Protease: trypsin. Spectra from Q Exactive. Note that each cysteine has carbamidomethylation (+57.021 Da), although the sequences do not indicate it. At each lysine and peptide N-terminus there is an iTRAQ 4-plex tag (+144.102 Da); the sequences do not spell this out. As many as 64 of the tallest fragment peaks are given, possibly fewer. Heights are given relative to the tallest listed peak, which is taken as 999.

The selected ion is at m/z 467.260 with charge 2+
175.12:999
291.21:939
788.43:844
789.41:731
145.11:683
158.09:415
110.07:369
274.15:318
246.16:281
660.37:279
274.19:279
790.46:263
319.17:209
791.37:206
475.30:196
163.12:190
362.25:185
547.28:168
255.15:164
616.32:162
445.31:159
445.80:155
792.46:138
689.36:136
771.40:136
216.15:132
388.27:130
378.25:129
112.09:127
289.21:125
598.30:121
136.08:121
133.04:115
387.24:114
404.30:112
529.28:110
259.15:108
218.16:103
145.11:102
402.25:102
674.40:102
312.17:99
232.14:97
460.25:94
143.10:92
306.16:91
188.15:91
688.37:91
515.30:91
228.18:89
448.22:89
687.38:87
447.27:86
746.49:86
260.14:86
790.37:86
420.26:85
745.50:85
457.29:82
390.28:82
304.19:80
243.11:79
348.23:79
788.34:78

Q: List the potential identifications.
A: EIVESGR, 99%

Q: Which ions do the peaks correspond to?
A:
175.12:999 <y1+>
291.21:939 <none>
788.43:844 <none>
789.41:731 <none>
145.11:683 <tag ion>
158.09:415 <y1-NH3+>
110.07:369 <none>
274.15:318 <b1+>
246.16:281 <a1+>
660.37:279 <y6+>
274.19:279 <none>
790.46:263 <none>
319.17:209 <y3+>
791.37:206 <none>
475.30:196 <none>
163.12:190 <none>
362.25:185 <none>
547.28:168 <y5+>
255.15:164 <none>
616.32:162 <none>
445.31:159 <none>
445.80:155 <none>
792.46:138 <none>
689.36:136 <none>
771.40:136 <none>
216.15:132 <none>
388.27:130 <none>
378.25:129 <none>
112.09:127 <imm R-NH3>
289.21:125 <none>
598.30:121 <none>
136.08:121 <none>
133.04:115 <none>
387.24:114 <b2+>
404.30:112 <none>
529.28:110 <none>
259.15:108 <none>
218.16:103 <none>
145.11:102 <none>
402.25:102 <none>
674.40:102 <none>
312.17:99 <none>
232.14:97 <y2+>
460.25:94 <none>
143.10:92 <none>
306.16:91 <none>
188.15:91 <none>
688.37:91 <none>
515.30:91 <none>
228.18:89 <none>
448.22:89 <y4+>
687.38:87 <none>
447.27:86 <none>
746.49:86 <none>
260.14:86 <none>
790.37:86 <none>
420.26:85 <none>
745.50:85 <none>
457.29:82 <none>
390.28:82 <none>
304.19:80 <none>
243.11:79 <none>
348.23:79 <none>
788.34:78 <none>

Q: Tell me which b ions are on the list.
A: b1 and b2.